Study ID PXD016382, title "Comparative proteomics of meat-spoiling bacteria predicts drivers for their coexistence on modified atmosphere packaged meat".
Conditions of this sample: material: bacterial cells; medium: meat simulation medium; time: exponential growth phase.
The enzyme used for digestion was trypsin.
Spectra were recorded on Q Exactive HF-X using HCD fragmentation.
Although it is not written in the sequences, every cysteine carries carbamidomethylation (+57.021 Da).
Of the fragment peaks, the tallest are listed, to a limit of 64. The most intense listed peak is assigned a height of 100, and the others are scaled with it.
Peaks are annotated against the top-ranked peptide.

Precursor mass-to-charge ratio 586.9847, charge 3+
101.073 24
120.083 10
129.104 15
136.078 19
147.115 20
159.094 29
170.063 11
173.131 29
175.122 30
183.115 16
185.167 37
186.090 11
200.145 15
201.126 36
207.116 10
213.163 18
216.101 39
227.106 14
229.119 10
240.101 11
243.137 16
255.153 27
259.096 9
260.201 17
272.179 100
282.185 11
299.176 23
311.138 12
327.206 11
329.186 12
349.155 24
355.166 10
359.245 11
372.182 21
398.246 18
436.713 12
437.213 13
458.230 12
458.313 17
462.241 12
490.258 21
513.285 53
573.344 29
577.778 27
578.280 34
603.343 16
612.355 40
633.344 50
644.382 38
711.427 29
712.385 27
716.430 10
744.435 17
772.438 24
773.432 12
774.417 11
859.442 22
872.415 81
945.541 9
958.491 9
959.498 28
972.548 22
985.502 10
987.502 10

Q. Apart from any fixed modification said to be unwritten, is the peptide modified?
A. The answer is no.

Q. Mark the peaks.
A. y1 +R (175.122), y3 +IA (359.245), y4 +V (458.313), y5 +D (573.344), y6 +A (644.382), y7 +Q (772.438), b5 (633.344), b7 +PE (859.442), b8 +Q (987.502), b6-H2O (712.385), Imm-Q (101.073), Imm-F (120.083)

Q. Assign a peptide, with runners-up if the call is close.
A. FRDLTPEQQADVIAR [0.99]

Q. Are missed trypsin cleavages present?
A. 1 altogether: after R2.

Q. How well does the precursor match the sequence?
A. The calculated value is m/z 586.9760, and the resulting error is +14.9 ppm.